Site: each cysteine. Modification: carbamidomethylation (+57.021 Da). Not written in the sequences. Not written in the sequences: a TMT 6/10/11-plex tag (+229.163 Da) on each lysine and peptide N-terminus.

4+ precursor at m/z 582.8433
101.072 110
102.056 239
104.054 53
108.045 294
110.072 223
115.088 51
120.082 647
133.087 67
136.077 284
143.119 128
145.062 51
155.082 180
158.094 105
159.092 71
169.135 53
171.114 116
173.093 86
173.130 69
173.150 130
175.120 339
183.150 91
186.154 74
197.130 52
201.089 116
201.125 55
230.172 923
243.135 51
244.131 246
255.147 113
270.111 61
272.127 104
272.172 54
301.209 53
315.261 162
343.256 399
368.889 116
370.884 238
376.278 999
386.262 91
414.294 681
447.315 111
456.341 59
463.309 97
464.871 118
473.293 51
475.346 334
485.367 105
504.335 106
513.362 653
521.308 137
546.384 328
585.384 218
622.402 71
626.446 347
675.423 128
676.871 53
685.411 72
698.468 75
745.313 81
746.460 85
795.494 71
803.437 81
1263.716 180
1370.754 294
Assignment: IAVLPGDGIGPEIVAEAVK and a sodium ion in place of a proton (+21.982 Da), position not fixed by the fragments
ID confidence: 90%
From protein: 3-isopropylmalate dehydrogenase (leuB3, Q0K8H0) | Protein positions: 3-21
Assignments: [(376.278, "y1"), (475.346, "y2"), (546.384, "y3"), (675.423, "y4"), (746.460, "y5"), (1263.716, "y10"), (803.437, "y14++"), (343.256, "b1"), (414.294, "b2"), (513.362, "b3"), (626.446, "b4"), (1370.754, "b12"), (315.261, "a1"), (485.367, "a3"), (143.119, "int(AV-CO)"), (155.082, "int(PG)"), (171.114, "int(AV)"), (173.093, "int(AE-CO)"), (201.089, "int(AE)"), (270.111, "int(PGD)"), (272.127, "int(AEA)"), (102.056, "imm. E"), (230.172, "whole tag")]

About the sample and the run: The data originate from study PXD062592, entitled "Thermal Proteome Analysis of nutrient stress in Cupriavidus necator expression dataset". The sample originates from Cupriavidus necator H16. Recorded for this sample: strain: H16; material: cells. Peptides were generated by digestion with trypsin. Recorded on Q Exactive. Fragment peaks have been charge-reduced to 1+ wherever their charge could be determined.